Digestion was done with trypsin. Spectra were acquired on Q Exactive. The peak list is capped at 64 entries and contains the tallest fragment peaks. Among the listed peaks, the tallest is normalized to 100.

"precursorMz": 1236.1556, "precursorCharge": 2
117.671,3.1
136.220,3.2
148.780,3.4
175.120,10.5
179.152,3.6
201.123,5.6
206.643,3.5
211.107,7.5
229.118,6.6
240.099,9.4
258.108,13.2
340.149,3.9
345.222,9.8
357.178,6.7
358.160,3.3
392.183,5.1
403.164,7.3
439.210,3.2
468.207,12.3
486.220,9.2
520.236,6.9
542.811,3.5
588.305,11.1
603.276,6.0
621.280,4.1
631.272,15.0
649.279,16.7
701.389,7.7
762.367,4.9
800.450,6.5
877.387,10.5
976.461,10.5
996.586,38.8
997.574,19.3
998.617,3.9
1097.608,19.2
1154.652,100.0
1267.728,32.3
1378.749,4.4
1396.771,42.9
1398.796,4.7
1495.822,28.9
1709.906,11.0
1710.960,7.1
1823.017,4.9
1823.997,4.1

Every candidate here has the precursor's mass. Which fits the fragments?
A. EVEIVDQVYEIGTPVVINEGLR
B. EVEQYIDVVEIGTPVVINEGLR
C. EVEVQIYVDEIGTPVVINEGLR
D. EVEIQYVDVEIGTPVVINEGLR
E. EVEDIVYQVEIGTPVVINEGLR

B fits best.

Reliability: near certain
Peak assignments:
mz,ion
175.120,y1
345.222,y3
588.305,y5
701.389,y6
800.450,y7
996.586,y9
1097.608,y10
1154.652,y11
1267.728,y12
1396.771,y13
1495.822,y14
1709.906,y16
1823.017,y17
229.118,b2
358.160,b3
486.220,b4
649.279,b5
762.367,b6
877.387,b7
976.461,b8
1378.749,y13-H2O
211.107,b2-H2O
340.149,b3-H2O
468.207,b4-H2O
631.272,b5-H2O
201.123,a2
621.280,a5
240.099,int(EQ-H2O)
258.108,int(EQ)
357.178,int(VEQ)
392.183,int(YID)
520.236,int(VEQY)